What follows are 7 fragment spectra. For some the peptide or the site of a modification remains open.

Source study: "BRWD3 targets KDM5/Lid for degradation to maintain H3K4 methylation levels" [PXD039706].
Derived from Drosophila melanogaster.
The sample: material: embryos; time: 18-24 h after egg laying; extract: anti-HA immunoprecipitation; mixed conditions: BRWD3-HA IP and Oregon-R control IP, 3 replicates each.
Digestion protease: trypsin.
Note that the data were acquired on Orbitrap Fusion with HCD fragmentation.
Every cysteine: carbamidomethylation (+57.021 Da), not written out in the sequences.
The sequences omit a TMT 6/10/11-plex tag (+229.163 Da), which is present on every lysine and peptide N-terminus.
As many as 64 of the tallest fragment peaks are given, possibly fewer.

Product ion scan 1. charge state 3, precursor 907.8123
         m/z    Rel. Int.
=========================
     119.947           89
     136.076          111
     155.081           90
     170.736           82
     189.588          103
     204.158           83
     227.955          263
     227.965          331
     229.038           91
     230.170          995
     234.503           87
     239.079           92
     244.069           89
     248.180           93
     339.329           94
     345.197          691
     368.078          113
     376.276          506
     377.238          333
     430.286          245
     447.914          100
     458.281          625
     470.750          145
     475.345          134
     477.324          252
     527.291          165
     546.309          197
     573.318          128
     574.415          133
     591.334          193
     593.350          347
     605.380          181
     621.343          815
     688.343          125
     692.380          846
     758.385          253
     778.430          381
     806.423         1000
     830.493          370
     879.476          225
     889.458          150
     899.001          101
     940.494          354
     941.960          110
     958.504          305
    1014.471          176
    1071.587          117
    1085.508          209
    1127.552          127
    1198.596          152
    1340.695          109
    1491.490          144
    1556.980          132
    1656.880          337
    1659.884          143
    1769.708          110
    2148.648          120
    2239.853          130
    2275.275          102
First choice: GASTPDLSIMEAQATSTPQGATK picked at isotope +1
Reliability: 90%
Modified residues: only the fixed ones | Explained intensity: 25% | Bonds covered: 8 of 22
Peaks accounted for: 230.170 [intact tag], 376.276 [y1], 477.324 [y2], 546.309 [b4], 605.380 [y4], 758.385 [b6], 830.493 [y6], 940.494 [b8-18], 958.504 [b8], 1071.587 [b9]

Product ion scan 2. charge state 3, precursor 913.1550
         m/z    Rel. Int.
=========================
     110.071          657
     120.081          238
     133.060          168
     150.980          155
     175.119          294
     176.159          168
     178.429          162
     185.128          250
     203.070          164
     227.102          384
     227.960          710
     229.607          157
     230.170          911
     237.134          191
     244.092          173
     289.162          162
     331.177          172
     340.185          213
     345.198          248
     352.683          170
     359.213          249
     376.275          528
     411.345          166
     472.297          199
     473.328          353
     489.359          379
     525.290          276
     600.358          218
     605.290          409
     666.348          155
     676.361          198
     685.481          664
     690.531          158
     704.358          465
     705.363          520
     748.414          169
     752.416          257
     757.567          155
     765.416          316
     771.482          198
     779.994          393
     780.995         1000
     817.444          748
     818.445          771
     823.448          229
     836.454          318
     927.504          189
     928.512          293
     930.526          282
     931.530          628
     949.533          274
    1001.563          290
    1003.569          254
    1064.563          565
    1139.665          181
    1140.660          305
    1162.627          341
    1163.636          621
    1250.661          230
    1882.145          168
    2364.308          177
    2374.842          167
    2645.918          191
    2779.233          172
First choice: TCNVLLALDQQSPEIAAGVHVNR picked at isotope +3
Reliability: 75%
Not ruled out: TCNVLLALDQ(deam)QSPEIAAGVHVNR picked at isotope +2 [10%]; TCNVLLALDQQ(deam)SPEIAAGVHVNR picked at isotope +2 [10%]
Peaks accounted for for the first candidate: 110.071 [H immonium], 175.119 [y1], 230.170 [intact tag], 289.162 [y2], 340.185 [internal PEI], 525.290 [y4], 605.290 [b3], 676.361 [a4], 704.358 [b4], 705.363 [b4 M+1], 752.416 [y7], 817.444 [b5], 818.445 [b5 M+1], 823.448 [y8], 930.526 [b6], 931.530 [b6 M+1], 1001.563 [b7], 1162.627 [y11], 1163.636 [y11 M+1]

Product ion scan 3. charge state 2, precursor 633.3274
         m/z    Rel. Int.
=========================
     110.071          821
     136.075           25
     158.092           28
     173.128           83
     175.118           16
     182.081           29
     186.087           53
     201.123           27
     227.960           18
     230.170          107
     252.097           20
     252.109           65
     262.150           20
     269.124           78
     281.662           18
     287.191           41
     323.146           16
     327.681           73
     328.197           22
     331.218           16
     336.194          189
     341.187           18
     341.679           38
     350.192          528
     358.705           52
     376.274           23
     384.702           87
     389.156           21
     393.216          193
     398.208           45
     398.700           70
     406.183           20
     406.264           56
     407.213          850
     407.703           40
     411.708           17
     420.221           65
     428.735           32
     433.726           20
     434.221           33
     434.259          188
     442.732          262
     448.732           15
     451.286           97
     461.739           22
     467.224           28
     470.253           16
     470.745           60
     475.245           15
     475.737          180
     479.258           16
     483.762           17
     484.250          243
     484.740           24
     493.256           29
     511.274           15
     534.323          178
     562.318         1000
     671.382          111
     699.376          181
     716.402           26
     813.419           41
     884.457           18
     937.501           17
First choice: GFQHNATVY
Reliability: 99%
Modified residues: only the fixed ones | Explained intensity: 77% | Bonds covered: 8 of 8 | Specificity: one end was not made by the enzyme
Peaks accounted for: 110.071 [H immonium], 136.075 [Y immonium], 158.092 [internal NA-28], 173.128 [internal TV-28], 182.081 [y1], 186.087 [internal NA], 201.123 [internal TV], 230.170 [intact tag], 252.109 [internal HN], 287.191 [b1], 323.146 [internal HNA], 341.187 [b4-18(2+)], 341.679 [b4-17(2+)], 350.192 [b4(2+)], 398.208 [b5-18(2+)], 398.700 [b5-17(2+)], 406.264 [a2], 407.213 [b5(2+)], 433.726 [b6-18(2+)], 434.221 [b6-17(2+)], 434.259 [b2], 442.732 [b6(2+)], 484.250 [b7-18(2+)], 484.740 [b7-17(2+)], 493.256 [b7(2+)], 534.323 [a3], 562.318 [b3], 671.382 [a4], 699.376 [b4], 813.419 [b5], 884.457 [b6]

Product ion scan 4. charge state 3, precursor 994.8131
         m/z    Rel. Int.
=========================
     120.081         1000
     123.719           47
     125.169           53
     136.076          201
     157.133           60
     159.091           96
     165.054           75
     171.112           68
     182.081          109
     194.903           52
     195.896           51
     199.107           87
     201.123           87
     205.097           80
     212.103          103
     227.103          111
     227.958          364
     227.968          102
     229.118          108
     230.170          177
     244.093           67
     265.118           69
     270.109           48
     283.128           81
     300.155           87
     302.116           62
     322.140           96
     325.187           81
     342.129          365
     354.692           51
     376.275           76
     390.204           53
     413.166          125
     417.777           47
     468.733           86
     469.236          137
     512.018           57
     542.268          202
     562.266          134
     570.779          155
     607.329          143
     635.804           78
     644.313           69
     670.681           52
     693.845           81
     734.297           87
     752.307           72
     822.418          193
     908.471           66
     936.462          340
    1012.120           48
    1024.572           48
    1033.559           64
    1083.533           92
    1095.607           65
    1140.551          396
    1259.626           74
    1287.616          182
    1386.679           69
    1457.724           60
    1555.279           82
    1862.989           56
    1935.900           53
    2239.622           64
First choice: FTETNNFGFVALDIMSTLPEDAGTY
Reliability: 90%
Modified residues: only the fixed ones | Explained intensity: 61% | Bonds covered: 11 of 24 | Specificity: one end was not made by the enzyme
Peaks accounted for: 120.081 [F immonium], 136.076 [Y immonium], 171.112 [internal VA], 182.081 [y1], 199.107 [internal PE-28], 201.123 [internal LD-28], 205.097 [internal FG], 227.103 [internal PE], 229.118 [internal LD], 230.170 [intact tag], 244.093 [internal DAG], 265.118 [y2-18], 283.128 [y2], 300.155 [internal ALD], 322.140 [y3-18], 342.129 [internal PED], 413.166 [internal PEDA], 607.329 [b3], 734.297 [y7-18], 752.307 [y7], 822.418 [b5], 908.471 [a6], 936.462 [b6], 1083.533 [b7], 1140.551 [b8], 1259.626 [a9], 1287.616 [b9], 1386.679 [b10], 1457.724 [b11]

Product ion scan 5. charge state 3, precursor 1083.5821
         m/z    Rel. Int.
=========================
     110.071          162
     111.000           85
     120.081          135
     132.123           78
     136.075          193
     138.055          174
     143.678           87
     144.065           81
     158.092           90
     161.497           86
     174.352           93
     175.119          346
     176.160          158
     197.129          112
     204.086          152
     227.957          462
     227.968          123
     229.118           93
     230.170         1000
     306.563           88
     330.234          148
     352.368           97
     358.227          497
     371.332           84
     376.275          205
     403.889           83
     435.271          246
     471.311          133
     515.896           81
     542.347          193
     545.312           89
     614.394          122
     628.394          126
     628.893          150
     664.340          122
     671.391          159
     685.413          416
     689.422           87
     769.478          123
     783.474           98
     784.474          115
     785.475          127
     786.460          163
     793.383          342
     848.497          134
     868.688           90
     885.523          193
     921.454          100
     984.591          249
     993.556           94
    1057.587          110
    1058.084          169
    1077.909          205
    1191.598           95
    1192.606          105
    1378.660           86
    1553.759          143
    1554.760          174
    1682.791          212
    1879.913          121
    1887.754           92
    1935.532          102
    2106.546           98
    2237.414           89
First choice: QLAELNKNPVEGFSAGLIDENDIFR picked at isotope +1
Reliability: 99%
Modified residues: only the fixed ones | Explained intensity: 53% | Bonds covered: 16 of 24
Peaks accounted for: 120.081 [F immonium], 158.092 [y1-17], 175.119 [y1], 230.170 [intact tag], 330.234 [a1], 358.227 [b1], 435.271 [y3], 471.311 [b2], 542.347 [b3], 628.394 [b7(2+)], 628.893 [b7(2+) M+1], 664.340 [y5], 671.391 [b4], 685.413 [b8(2+)], 783.474 [b10(2+)], 784.474 [b5], 785.475 [b5 M+1], 793.383 [y6], 993.556 [b14(2+)], 1057.587 [b16(2+)], 1058.084 [b16(2+) M+1], 1191.598 [y10], 1192.606 [y10 M+1], 1553.759 [y14], 1554.760 [y14 M+1], 1682.791 [y15]

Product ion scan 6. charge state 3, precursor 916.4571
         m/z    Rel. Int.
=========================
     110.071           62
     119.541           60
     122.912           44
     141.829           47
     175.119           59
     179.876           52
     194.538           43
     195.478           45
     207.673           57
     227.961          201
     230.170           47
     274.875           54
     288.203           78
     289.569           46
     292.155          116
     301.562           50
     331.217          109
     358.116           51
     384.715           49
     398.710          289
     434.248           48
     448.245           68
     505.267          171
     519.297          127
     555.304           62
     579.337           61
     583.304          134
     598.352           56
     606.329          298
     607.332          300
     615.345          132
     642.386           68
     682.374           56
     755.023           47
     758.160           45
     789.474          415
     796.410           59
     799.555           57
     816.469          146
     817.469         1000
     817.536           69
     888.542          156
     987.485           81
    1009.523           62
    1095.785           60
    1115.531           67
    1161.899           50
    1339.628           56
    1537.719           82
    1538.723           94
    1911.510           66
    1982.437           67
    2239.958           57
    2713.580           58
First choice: ESHVNVNVTPTSHEAANDTPEIR picked at isotope +1
Reliability: 99%
Modified residues: only the fixed ones | Explained intensity: 30% | Bonds covered: 11 of 22
Peaks accounted for: 110.071 [H immonium], 175.119 [y1], 230.170 [intact tag], 288.203 [y2], 292.155 [b3(2+)], 331.217 [a1], 398.710 [b5(2+)], 448.245 [b6(2+)], 505.267 [b7(2+)], 555.304 [a3], 583.304 [b3], 615.345 [y5], 682.374 [b4], 796.410 [b5], 1009.523 [b7], 1115.531 [y10], 1339.628 [y12], 1537.719 [y14], 1538.723 [y14 M+1]

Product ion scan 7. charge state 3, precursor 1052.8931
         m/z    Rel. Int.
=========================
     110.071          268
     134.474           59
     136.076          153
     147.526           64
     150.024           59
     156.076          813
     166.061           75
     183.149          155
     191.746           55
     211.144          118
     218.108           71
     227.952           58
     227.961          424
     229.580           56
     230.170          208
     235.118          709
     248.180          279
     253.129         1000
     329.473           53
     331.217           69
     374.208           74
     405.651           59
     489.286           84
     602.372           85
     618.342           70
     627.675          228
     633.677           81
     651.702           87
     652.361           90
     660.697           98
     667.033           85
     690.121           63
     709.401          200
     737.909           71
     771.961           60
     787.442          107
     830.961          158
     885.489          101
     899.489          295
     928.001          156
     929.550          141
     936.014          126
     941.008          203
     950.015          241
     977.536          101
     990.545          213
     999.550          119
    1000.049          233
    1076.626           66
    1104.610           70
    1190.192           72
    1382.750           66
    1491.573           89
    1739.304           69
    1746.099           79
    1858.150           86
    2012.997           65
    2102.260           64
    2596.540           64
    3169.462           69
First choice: GFGLAAAVDILCGVM(ox)TGARYANQIQRR picked at isotope +3
Reliability: 55%
Not ruled out: YQNTRAIPTDHRPTDRPMSSAKR [10%]; anything else [35%]
Peaks accounted for for the first candidate: 136.076 [Y immonium], 230.170 [intact tag], 331.217 [y2], 885.489 [y7]